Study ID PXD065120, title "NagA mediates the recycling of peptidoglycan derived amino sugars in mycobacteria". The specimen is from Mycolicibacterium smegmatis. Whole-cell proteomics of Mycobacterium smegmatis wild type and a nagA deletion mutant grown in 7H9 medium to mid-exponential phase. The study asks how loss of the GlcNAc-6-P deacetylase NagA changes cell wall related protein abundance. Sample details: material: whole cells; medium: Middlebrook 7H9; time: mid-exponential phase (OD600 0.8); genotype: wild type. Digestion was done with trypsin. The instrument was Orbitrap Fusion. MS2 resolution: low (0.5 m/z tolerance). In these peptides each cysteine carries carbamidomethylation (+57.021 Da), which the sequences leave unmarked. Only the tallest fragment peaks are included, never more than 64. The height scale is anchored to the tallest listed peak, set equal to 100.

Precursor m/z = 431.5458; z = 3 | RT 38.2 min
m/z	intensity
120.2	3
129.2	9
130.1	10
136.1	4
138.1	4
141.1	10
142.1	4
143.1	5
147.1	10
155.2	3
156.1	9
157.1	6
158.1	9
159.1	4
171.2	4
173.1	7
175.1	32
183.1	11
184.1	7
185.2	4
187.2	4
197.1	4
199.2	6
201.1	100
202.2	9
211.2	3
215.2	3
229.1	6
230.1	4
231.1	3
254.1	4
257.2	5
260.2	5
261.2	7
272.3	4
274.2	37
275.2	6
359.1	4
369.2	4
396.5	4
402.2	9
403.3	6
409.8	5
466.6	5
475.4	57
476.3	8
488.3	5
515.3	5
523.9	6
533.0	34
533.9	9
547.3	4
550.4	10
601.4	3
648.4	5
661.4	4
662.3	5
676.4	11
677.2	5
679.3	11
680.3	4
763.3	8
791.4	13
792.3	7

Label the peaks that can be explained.
| m/z | ion |
|---|---|
| 175.1 | y1 +R |
| 274.2 | y2 +V |
| 550.4 | y4 +FE |
| 679.3 | y5 +E |
| 475.4 | y8++ +GGR |
| 533.0 | y9++ +D |
| 229.1 | b2 +DL |
| 158.1 | y1-NH3 |
| 201.1 | a2 |
| 120.2 | Imm-F |
| 680.3 | y5 isotope |

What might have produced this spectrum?
DLDGGREFEVR
Confidence: 99%
Other candidates: none

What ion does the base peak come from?
For m/z 201.1, the assignment is a2: the first 2 residues (DL), charge 1+, minus CO.

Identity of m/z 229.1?
The m/z 229.1 peak is b2, meaning the first 2 residues (DL), charge 1+.